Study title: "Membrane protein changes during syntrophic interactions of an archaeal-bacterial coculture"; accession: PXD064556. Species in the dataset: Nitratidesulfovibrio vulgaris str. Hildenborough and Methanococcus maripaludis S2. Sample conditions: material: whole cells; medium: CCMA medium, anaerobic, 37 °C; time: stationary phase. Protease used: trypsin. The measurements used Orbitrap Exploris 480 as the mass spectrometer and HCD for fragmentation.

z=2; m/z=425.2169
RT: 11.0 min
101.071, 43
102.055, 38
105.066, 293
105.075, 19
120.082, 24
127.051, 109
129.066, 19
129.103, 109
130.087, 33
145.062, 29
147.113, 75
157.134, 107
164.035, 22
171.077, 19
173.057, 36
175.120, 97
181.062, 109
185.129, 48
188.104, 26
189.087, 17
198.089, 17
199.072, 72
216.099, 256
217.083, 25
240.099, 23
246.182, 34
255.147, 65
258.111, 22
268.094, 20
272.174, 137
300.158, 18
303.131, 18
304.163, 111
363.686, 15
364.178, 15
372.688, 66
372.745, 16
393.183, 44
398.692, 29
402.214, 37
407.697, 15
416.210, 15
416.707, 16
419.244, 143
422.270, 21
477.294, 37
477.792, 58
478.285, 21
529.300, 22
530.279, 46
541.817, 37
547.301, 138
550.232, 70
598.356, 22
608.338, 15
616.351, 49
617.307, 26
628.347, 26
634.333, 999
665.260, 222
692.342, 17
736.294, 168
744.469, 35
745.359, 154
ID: SQSQFPR
Est. probability: 0.99
PTMs: none
Molecular formula: C36H56N12O12
Calculated monoisotopic mass: 848.4141 Da
Explained intensity: 50%
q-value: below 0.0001
Order taken from the database: S1-Q2
Assigned peaks:
101.071  imm. Q
120.082  imm. F
175.120  y1
188.104  a2
198.089  b2-H2O
199.072  b2-NH3
216.099  b2
255.147  y2-NH3
272.174  y2
303.131  b3
402.214  y3-NH3
416.210  precursor-H2O²⁺
416.707  precursor-NH3²⁺
419.244  y3
530.279  y4-NH3
547.301  y4
617.307  y5-NH3
634.333  y5
745.359  y6-NH3
Further peaks fit a co-eluting peptide: LADMDER, charge 2, m/z 425.19; its peaks: b2 185.129, b3 300.158, y2 304.163, y4 550.232, y5 665.260, y6 736.294